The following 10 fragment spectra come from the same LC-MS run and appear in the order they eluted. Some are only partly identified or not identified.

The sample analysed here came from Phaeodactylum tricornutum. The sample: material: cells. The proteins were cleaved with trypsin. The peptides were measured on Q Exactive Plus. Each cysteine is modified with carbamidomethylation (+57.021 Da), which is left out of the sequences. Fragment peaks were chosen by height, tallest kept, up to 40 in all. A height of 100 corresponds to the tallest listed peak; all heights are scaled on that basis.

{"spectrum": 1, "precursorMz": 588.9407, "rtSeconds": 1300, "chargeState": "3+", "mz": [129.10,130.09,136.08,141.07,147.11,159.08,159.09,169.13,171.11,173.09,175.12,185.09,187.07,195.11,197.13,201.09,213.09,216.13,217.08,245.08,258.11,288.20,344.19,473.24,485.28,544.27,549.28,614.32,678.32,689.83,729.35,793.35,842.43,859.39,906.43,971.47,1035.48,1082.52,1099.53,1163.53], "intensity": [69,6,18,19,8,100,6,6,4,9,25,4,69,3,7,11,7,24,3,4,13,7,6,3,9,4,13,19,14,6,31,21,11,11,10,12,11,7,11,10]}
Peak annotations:
175.12 y1
288.20 y2
549.28 y4
678.32 y5
793.35 y6
906.43 y7
1035.48 y8
1163.53 y9
689.83 y11²⁺
187.07 b2
258.11 b3
859.39 b8
485.28 y4-CH4SO
614.32 y5-CH4SO
729.35 y6-CH4SO
842.43 y7-CH4SO
971.47 y8-CH4SO
159.08 a2
173.09 internal AE-CO
201.09 internal AE
216.13 internal SK
217.08 internal ES
245.08 internal DE
344.19 internal SKQ
473.24 internal ESKQ
Match: DAAESKQELDENM(+15.99)IR
Match confidence: 0.99

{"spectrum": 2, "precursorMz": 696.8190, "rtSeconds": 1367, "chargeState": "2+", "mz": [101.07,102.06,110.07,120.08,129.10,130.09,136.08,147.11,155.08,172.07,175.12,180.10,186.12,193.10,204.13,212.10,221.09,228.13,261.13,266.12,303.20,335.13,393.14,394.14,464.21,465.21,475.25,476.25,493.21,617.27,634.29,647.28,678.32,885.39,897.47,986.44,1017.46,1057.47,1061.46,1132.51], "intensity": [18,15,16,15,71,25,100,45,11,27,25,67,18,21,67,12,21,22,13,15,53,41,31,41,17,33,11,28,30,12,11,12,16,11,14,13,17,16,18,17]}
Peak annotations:
147.11 y1
1061.46 y10
1132.51 y11
261.13 b2
129.10 y1-H2O
130.09 y1-NH3
102.06 E immonium
Match: IM(+15.99)ASDVEDNSPAK
Match confidence: 0.90

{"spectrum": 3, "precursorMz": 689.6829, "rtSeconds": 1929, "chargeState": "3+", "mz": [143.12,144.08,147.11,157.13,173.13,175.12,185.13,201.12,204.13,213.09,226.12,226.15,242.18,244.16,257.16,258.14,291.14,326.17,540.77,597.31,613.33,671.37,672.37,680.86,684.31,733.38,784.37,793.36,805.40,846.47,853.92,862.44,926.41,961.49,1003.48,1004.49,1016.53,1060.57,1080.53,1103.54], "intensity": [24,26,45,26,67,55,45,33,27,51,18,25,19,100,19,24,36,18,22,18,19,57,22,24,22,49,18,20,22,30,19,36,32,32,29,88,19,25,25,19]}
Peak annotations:
147.11 y1
244.16 y2
805.40 y15²⁺
862.44 y16²⁺
226.15 y2-H2O
853.92 y16-NH3²⁺
213.09 b2-H2O
326.17 b3-H2O
Match: (+42.01)-TSLNDQESSKGLAAHEIPK
Match confidence: 0.60

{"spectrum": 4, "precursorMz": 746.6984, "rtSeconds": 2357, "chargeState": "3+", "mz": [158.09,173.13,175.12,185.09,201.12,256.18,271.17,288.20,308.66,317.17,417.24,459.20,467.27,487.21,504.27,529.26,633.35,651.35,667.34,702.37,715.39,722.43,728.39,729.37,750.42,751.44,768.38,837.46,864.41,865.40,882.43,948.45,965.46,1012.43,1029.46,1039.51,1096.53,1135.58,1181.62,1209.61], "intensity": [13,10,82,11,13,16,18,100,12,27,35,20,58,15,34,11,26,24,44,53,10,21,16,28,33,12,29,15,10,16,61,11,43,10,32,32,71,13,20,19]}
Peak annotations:
175.12 y1
288.20 y2
417.24 y3
504.27 y4
667.34 y5
768.38 y6
882.43 y7
1029.46 y8
256.18 b2
467.27 b4
651.35 b6
750.42 b7
837.46 b8
1039.51 b10
1096.53 b11
1209.61 b12
158.09 y1-NH3
271.17 y2-NH3
864.41 y7-H2O
865.40 y7-NH3
965.46 y8-CH4SO
1012.43 y8-NH3
633.35 b6-H2O
317.17 b6-H2O²⁺
722.43 a7
1181.62 a12
185.09 internal PS
Match: RVPNPSVSSDGIM(+15.99)NTYSELR
Match confidence: 0.99

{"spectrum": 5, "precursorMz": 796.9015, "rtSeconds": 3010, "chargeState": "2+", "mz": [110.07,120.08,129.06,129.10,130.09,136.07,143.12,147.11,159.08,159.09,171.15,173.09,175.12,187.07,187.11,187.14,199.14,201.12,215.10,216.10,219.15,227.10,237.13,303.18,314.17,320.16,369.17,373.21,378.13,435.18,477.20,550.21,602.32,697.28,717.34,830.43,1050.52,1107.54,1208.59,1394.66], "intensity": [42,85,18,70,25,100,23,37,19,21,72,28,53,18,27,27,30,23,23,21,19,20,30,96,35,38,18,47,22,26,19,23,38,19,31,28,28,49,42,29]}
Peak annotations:
175.12 y1
303.18 y2
602.32 y5
717.34 y6
830.43 y7
1050.52 y9
1107.54 y10
1208.59 y11
1394.66 y13
199.14 b2
314.17 b3
171.15 a2
159.08 internal TG
173.09 internal AT
187.07 internal DA
187.11 internal VD-CO
215.10 internal VD
216.10 internal TGG
136.07 Y immonium
Match: VVDATGGYIDALDQR
Match confidence: 0.99

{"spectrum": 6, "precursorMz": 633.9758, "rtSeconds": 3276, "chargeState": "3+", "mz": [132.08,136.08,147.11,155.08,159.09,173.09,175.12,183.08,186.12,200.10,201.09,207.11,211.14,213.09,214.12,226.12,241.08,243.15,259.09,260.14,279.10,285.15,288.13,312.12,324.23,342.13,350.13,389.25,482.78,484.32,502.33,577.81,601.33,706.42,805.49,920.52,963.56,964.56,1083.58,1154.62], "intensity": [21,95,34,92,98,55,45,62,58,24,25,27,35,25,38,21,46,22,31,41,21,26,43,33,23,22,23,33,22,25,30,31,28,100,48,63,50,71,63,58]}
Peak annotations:
147.11 y1
389.25 y3
502.33 y4
706.42 y6
805.49 y7
920.52 y8
1083.58 y9
1154.62 y10
577.81 y10²⁺
201.09 b2
484.32 y4-H2O
183.08 b2-H2O
312.12 b3-H2O
173.09 a2
241.08 internal EE-H2O
243.15 internal NK
259.09 internal EE
260.14 internal TW-CO
279.10 internal YD
288.13 internal TW
350.13 internal AYD
136.08 Y immonium
159.09 W immonium
Match: EAEETWAYDVGFLNKK
Match confidence: 0.99

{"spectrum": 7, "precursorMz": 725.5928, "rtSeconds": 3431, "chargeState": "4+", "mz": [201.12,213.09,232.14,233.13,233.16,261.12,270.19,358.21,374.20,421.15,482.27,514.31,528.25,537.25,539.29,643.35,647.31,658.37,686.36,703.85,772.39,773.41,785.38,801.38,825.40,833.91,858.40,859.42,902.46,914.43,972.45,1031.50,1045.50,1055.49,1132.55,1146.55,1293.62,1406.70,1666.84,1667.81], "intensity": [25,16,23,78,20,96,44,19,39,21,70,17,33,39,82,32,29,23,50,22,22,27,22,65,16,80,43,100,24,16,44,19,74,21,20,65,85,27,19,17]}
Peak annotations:
358.21 y3
514.31 y4
643.35 y5
772.39 y6
859.42 y7
1045.50 y8
1146.55 y9
1293.62 y10
647.31 y10²⁺
1406.70 y11
703.85 y11²⁺
785.38 y12²⁺
833.91 y13²⁺
270.19 b2
482.27 b4
539.29 b5
686.36 b6
801.38 b7
858.40 b8
972.45 b9
537.25 b10²⁺
825.40 y13-NH3²⁺
233.13 b4-NH3²⁺
1055.49 b10-H2O
528.25 b10-H2O²⁺
658.37 a6
213.09 internal PD
261.12 internal PY
374.20 internal PYI
421.15 internal CPY
Match: RLPDGFDGNTCPYIFTWSEERPNK
Match confidence: 0.99

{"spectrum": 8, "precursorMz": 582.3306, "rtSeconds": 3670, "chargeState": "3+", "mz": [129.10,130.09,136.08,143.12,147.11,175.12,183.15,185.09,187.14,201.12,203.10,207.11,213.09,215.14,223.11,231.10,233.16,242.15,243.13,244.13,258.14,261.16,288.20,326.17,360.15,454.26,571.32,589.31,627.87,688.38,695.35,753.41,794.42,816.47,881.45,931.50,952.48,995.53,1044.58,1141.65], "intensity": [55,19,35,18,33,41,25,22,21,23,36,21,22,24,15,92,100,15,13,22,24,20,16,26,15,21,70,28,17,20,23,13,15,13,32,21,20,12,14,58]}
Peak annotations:
147.11 y1
589.31 y5
688.38 y6
816.47 y7
931.50 y8
1044.58 y9
1141.65 y10
571.32 y10²⁺
627.87 y11²⁺
261.16 b2
129.10 y1-H2O
130.09 y1-NH3
258.14 y2-H2O
233.16 a2
326.17 internal PLD
454.26 internal PLDK
Match: LFTELPLDKVAELEK
Match confidence: 0.99
Likely also present: DPASVMFELR/2 at m/z 582.79, with y1 175.12, b2 213.09, y2 288.20, y5 695.35, y6 794.42, y7 881.45, y8 952.48

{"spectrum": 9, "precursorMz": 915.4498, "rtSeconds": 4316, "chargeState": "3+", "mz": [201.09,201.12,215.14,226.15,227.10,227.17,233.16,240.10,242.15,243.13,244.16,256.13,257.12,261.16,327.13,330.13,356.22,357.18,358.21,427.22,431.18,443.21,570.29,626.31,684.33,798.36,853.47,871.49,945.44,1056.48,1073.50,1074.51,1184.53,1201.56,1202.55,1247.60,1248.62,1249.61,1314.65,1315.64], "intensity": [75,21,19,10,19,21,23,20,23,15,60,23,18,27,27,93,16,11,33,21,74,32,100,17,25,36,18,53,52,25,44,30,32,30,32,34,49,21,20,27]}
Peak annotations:
244.16 y2
358.21 y3
570.29 y5
684.33 y6
798.36 y7
945.44 y8
1073.50 y9
1201.56 y10
1314.65 y11
201.09 b2
330.13 b3
443.21 b4
226.15 y2-H2O
1056.48 y9-NH3
1184.53 y10-NH3
201.12 internal SL
215.14 internal EI-CO
227.17 internal LL
242.15 internal LQ
243.13 internal EI
257.12 internal QQ
327.13 internal NPD
1315.64 y11 13C
Match: AEEIVNSLGSDAMLLQQFNNPDNPK
Match confidence: 0.90

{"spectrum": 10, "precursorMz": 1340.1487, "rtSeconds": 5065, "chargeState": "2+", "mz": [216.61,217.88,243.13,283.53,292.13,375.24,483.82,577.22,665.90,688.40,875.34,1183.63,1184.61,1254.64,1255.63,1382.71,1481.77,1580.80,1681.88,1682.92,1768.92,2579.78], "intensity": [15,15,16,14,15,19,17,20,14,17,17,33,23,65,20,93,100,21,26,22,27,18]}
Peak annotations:
375.24 y3
688.40 y6
1183.63 y10
1254.64 y11
1382.71 y12
1481.77 y13
1681.88 y15
1768.92 y16
577.22 b6-NH3
243.13 internal LE
292.13 internal YQ
Match: ASGSYQESTSTVVQAGYQFLEASLR
Match confidence: 0.90